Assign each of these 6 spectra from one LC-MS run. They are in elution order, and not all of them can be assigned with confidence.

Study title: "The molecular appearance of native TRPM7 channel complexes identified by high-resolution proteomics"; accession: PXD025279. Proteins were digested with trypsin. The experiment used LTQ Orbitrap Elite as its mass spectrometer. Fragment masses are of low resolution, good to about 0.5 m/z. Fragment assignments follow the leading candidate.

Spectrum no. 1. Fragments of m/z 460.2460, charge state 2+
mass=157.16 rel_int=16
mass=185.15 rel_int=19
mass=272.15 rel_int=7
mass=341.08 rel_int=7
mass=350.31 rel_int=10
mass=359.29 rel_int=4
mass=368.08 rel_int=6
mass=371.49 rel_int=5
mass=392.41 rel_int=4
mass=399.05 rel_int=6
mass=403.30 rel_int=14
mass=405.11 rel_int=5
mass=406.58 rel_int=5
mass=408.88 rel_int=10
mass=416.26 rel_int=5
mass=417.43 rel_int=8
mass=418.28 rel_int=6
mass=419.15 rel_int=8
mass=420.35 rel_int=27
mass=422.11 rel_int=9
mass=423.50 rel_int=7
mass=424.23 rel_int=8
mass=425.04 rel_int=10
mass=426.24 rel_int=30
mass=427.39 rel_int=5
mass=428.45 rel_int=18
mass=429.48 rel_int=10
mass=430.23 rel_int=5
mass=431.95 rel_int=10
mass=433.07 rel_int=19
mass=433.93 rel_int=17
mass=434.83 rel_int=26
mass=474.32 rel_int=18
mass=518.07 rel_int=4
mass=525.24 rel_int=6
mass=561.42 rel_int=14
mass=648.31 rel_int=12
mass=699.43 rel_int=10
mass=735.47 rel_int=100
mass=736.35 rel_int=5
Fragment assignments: y3 +IS(fo)R = 403.30; y4 +A = 474.32; y5 +S = 561.42; y6 +S = 648.31; y7 +S = 735.47; y8²⁺ +I = 425.04; b2 +AI = 185.15; b4 +SS = 359.29; b4-H2O = 341.08; a2 or y1-H2O = 157.16; y7 isotope = 736.35
Plausible peptides: {"AISSSAIS(fo)R": "85%"}
Monoisotopic mass: 918.4771 Da
Precursor error: +0.4 ppm
Share of listed intensity explained: 42%
Measured neutral mass: 918.477 Da

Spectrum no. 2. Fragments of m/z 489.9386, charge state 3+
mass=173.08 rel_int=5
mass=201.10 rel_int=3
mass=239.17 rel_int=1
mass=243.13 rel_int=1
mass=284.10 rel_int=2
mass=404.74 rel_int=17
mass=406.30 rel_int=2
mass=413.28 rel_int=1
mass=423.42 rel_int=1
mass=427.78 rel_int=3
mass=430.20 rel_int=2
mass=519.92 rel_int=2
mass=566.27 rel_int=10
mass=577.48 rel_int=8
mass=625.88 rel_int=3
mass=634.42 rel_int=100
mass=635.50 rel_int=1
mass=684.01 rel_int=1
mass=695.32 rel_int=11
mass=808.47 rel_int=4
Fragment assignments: y7²⁺ = 427.78; y10²⁺ +S(fo)AL = 577.48; y11²⁺ +N = 634.42; b2 +TV = 201.10; b4 +NS(fo) = 430.20; a2 = 173.08
Plausible peptides: {"TVNS(fo)ALRPNQAIR": "40%"}
Measured neutral mass: 1466.794 Da

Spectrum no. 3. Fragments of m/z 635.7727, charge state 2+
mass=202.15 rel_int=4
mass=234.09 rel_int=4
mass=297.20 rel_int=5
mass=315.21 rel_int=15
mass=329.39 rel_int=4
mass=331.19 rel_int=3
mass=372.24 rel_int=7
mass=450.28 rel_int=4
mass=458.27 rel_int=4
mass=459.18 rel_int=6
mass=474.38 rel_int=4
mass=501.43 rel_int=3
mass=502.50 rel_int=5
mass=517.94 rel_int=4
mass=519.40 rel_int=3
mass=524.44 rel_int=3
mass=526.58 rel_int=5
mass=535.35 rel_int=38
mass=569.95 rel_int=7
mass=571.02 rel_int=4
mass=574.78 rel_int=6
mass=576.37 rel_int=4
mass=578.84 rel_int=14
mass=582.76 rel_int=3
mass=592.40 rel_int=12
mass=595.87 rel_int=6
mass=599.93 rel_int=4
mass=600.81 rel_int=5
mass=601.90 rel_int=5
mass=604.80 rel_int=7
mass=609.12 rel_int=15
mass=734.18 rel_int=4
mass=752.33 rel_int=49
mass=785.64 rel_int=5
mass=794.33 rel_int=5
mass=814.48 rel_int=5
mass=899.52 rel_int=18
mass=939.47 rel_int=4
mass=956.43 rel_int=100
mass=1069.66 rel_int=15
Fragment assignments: y2 +SK = 234.09; y5 +DT(fo)N = 592.40; y6 +C(cam) = 752.33; y7 +F = 899.52; y7²⁺ = 450.28; y8 +G = 956.43; y9 +L = 1069.66; y9²⁺ = 535.35; y10²⁺ +S = 578.84; b2 +NS = 202.15; b3 +L = 315.21; b4 +G = 372.24; b5 +F = 519.40; b7 +C(cam)D = 794.33; y3-NH3 = 331.19; y4-H2O = 459.18; y8-NH3 = 939.47; b3-H2O = 297.20; b5-H2O = 501.43
Plausible peptides: {"NSLGFC(cam)DT(fo)NSK": "80%", "NSLGFC(cam)DTNS(fo)K": "10%"}
Same sequence; the site is what is uncertain.
Measured neutral mass: 1269.531 Da

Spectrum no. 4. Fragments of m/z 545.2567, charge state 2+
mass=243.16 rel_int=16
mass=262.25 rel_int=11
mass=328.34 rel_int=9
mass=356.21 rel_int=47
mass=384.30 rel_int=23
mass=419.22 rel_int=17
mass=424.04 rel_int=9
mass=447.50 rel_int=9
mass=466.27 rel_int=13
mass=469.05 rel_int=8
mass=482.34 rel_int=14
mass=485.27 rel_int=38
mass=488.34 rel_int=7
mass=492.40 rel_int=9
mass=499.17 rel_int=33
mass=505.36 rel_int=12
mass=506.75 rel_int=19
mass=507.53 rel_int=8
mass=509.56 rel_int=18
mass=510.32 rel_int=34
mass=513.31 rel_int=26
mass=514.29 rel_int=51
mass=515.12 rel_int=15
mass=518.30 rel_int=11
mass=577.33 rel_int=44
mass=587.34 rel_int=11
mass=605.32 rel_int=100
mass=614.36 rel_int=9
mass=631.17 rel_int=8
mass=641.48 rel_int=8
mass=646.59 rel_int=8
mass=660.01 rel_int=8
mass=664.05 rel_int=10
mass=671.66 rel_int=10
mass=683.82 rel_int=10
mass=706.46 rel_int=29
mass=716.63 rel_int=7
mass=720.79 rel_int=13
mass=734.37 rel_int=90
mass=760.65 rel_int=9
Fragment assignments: y3 +ES(fo)R = 419.22; y5 +GE = 605.32; y6 +E = 734.37; b2 +EL = 243.16; b3 +L = 356.21; b4 +E = 485.27; a3 = 328.34
Plausible peptides: {"ELLEGEES(fo)R": "80%"}
Measured neutral mass: 1088.499 Da

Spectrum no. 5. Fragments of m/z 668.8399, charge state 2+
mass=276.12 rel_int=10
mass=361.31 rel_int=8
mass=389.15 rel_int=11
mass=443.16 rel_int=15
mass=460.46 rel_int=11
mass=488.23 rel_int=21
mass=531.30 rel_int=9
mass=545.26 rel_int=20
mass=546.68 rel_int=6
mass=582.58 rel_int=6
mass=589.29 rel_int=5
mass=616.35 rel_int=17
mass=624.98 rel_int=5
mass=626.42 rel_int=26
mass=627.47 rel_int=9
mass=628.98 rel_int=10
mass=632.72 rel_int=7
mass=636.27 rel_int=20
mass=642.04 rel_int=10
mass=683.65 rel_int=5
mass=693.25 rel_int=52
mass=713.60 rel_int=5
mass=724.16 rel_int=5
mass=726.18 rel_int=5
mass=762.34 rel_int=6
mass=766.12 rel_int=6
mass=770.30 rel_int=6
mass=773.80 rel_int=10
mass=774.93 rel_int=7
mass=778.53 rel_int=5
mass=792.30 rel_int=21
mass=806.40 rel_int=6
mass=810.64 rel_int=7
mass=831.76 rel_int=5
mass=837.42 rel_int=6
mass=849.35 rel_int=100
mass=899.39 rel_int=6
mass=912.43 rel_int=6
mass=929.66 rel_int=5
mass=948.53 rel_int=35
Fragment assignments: y6 = 636.27; y7 +G = 693.25; y8 +V = 792.30; y9 +G = 849.35; y10 +V = 948.53; b3 +GFA = 276.12; b4 +L = 389.15; b5 +V = 488.23; b6 +G = 545.26; b7-H2O = 626.42; b9-H2O = 770.30; b10-H2O = 899.39; a7 = 616.35; y11²⁺ or y5-H2O = 531.30; b7-H2O isotope = 627.47
Plausible peptides: {"GFALVGVGSEASS(fo)K": "15%", "GFALVGVGSEAS(fo)SK": "15%"}
Same sequence; the site is what is uncertain.
Measured neutral mass: 1335.665 Da

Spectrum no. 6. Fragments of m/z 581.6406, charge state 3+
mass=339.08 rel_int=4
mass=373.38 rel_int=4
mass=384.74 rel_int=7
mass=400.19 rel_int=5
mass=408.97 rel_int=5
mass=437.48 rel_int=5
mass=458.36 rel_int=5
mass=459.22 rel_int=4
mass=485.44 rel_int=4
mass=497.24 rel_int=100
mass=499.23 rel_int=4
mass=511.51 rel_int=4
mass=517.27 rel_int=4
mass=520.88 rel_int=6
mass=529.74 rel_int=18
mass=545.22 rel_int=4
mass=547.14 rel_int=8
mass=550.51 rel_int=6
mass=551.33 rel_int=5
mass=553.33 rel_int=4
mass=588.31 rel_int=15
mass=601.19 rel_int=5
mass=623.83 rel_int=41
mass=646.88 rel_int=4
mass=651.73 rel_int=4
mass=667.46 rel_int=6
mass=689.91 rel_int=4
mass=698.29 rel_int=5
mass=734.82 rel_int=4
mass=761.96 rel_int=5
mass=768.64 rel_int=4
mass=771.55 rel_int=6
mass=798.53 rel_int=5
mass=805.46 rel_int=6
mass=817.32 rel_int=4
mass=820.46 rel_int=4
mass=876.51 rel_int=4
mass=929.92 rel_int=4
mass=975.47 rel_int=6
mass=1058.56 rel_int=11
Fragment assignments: y4 = 400.19; y5 +P = 497.24; y7 +VA = 667.46; y8 +T = 768.64; b5 = 458.36; b6 +S = 545.22; b8 +LF = 805.46; b9 +A = 876.51; b10 +V = 975.47; b12²⁺ +TV = 588.31; b13²⁺ +A = 623.83; b11-H2O = 1058.56; b11-H2O²⁺ = 529.74
Plausible peptides: {"S(fo)SGPTSLFAVTVAPPGAR": "10%", "SS(fo)GPTSLFAVTVAPPGAR": "10%", "(fo)-SSGPTSLFAVTVAPPGAR": "10%", "SSGPT(fo)SLFAVTVAPPGAR": "5%"}
Same sequence; the site is what is uncertain.
Measured neutral mass: 1741.900 Da